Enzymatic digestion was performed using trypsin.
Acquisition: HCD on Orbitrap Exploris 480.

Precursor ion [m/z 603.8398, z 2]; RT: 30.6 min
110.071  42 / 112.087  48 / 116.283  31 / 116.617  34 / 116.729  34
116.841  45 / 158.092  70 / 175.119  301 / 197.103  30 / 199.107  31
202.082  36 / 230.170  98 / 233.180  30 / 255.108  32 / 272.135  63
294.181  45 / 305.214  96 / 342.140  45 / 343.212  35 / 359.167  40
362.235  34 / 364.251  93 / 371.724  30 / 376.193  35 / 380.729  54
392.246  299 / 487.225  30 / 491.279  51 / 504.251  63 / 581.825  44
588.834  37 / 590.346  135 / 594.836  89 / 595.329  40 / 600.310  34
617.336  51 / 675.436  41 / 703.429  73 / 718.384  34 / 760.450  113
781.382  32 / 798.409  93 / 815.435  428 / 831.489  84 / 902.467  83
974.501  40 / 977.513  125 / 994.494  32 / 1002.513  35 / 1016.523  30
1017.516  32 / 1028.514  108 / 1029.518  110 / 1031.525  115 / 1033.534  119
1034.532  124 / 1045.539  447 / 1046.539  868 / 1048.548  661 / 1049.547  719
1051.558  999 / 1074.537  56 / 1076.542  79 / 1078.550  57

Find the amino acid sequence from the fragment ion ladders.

The uncharged mass of the precursor at m/z 603.8398 (2+) is 1205.665 Da.

y-ion ladder, read starting at the C-terminus, from H2O plus a proton (19.018):
y1 175.119: +156.101 = R
y3 376.193: +201.074 = a gap (could be N + S, in either order)
y ion 504.251: +128.058 = a gap (could be Q, or A + G, in either order)
y ion 617.336: +113.085 = L/I
y ion 718.384: +101.048 = T
y ion 815.435: +97.051 = P
Gap from the last y ion to MH+: 391.24 = S with the terminal +304.21

b-ion series, N-terminus onward, starting at 1.007 (a proton):
b1 392.246: +391.239 = S with the terminal +304.21
b3 590.346: +198.100 = a gap (could be P + T, in either order)
b4 703.429: +113.083 = L/I
b5 760.450: +57.021 = G
b6 831.489: +71.039 = A
The whole peptide (MH+ - H2O) lies 357.17 above the last b ion, matching unidentified residues

From these steps alone: [TMTpro]-SPTLGA{201.074}R. L is written for L/I.

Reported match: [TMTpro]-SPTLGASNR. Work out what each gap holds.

SN accounts for the 201.074 gap (calc. 201.075).
Total: 1205.669 Da calculated, 1205.665 Da from the precursor.

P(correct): 0.99
Explained peaks:
112.09,R-NH3 immonium
158.09,y(1)-NH3
175.12,y(1)
272.14,y(2)-NH3
305.21,cleaved tag
359.17,y(3)-NH3
364.25,a(1)
376.19,y(3)
392.25,b(1)
487.23,y(5)-NH3
504.25,y(5)
590.35,b(3)
594.84,prec-H2O²⁺
595.33,prec-NH3²⁺
600.31,y(6)-NH3
617.34,y(6)
675.44,a(4)
703.43,b(4)
718.38,y(7)
760.45,b(5)
798.41,y(8)-NH3
815.44,y(8)
831.49,b(6)